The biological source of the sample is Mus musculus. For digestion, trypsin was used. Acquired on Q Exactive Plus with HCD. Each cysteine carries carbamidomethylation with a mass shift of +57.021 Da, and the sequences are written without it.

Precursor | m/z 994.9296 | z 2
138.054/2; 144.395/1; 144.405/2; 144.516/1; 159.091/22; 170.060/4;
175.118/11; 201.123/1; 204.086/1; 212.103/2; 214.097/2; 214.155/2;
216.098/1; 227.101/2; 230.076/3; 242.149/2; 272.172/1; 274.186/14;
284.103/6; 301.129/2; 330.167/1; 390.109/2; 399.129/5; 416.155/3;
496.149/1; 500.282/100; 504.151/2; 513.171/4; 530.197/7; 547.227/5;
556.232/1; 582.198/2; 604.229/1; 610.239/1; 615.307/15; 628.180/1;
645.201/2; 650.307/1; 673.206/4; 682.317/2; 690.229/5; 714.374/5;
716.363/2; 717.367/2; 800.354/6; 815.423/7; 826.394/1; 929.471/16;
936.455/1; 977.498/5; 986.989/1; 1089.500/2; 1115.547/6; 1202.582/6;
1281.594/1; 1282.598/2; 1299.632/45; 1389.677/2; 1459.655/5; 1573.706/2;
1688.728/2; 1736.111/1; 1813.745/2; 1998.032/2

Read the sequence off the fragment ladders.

The precursor at m/z 994.9296 with charge 2+ has a neutral mass of 1987.845 Da.

In the y series, reading runs from the C-terminus and begins at water plus a proton (19.018):
y1 175.118: +156.100 = R
y2 274.186: +99.068 = V
y4 500.282: +226.096 = a mass that would fit E + P
y5 615.307: +115.025 = D
y6 714.374: +99.067 = V
y7 815.423: +101.049 = T
y8 929.471: +114.048 = N
y9 1115.547: +186.076 = W
y10 1202.582: +87.035 = S
y11 1299.632: +97.050 = P
y12 1459.655: +160.023 = C(+57.02)
y13 1573.706: +114.051 = N
y14 1688.728: +115.022 = D
Whole peptide (MH+) minus the last y ion: 300.12 = a mass that would fit H + Y, or N + W

Beginning at a proton (1.007), read the b ions from the N-terminus:
b2 301.129: +300.122 = a mass that would fit H + Y, or N + W
b3 416.155: +115.026 = D
b4 530.197: +114.042 = N
b5 690.229: +160.032 = C(+57.02)

That gives <gap 300.122>DNCPSWNTVD<gap 226.096>VR; these steps do not settle the rest.

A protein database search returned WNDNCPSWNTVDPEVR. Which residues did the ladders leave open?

Gap 300.122 -> WN (300.122)
Gap 226.096 -> PE (226.095)
Calculated mass 1987.848 Da; observed 1987.845 Da.

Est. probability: 0.99
What each peak is: Imm-W = 159.091, y1 = 175.118, internal-TV = 201.123, internal-NT = 216.098, internal-PE = 227.101, internal-ND = 230.076, y2 = 274.186, b2-NH3 = 284.103, b2 = 301.129, internal-DNC = 390.109, b3-NH3 = 399.129, b3 = 416.155, y4 = 500.282, internal-NDNC = 504.151, b4-NH3 = 513.171, b4 = 530.197, y5 = 615.307, b5-NH3 = 673.206, b5 = 690.229, y6 = 714.374, y7 = 815.423, y8 = 929.471, y9 = 1115.547, y10 = 1202.582, y11-NH3 = 1282.598, y11 = 1299.632, y12 = 1459.655, y13 = 1573.706, y14 = 1688.728